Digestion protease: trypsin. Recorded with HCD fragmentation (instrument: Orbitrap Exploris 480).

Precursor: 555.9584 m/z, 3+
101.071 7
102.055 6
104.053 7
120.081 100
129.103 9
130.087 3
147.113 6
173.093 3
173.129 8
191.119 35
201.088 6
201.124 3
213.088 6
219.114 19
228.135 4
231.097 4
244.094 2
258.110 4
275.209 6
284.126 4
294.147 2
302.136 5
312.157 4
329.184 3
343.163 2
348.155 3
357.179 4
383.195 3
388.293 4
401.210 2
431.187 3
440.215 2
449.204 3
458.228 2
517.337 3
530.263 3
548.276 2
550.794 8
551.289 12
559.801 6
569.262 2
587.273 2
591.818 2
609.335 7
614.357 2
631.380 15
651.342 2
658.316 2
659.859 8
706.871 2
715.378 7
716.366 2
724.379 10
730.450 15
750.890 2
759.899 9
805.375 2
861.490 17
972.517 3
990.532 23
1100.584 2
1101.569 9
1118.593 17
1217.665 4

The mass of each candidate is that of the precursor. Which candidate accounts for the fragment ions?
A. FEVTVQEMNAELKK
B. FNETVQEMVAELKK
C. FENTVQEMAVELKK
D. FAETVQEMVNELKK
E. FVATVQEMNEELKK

(D)

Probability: 99%
Annotation:
y1 147.113
y2 275.209
y3 388.293
y4 517.337
y5 631.380
y6 730.450
y7 861.490
y8 990.532
y9 1118.593
y9²⁺ 559.801
y10 1217.665
y10²⁺ 609.335
y11²⁺ 659.859
y12²⁺ 724.379
y13²⁺ 759.899
b2 219.114
b3 348.155
b4 449.204
b5 548.276
b7 805.375
y1-H2O 129.103
y1-NH3 130.087
y5-NH3 614.357
y8-H2O 972.517
y9-H2O 1100.584
y9-NH3 1101.569
y9-H2O²⁺ 550.794
y9-NH3²⁺ 551.289
y11-NH3²⁺ 651.342
y12-H2O²⁺ 715.378
y13-H2O²⁺ 750.890
b5-H2O 530.263
b6-H2O 658.316
a2 191.119
int. AE-CO 173.093
int. TV-CO 173.129
int. AE 201.088
int. TV 201.124
int. ET-H2O 213.088
int. VQ 228.135
int. ET 231.097
int. NE 244.094
int. QE 258.110
int. AET-H2O 284.126
int. AET 302.136
int. TVQ 329.184
int. VNE 343.163
int. VQE 357.179
int. ETVQ 458.228
Q immonium 101.071
E immonium 102.055
M immonium 104.053
F immonium 120.081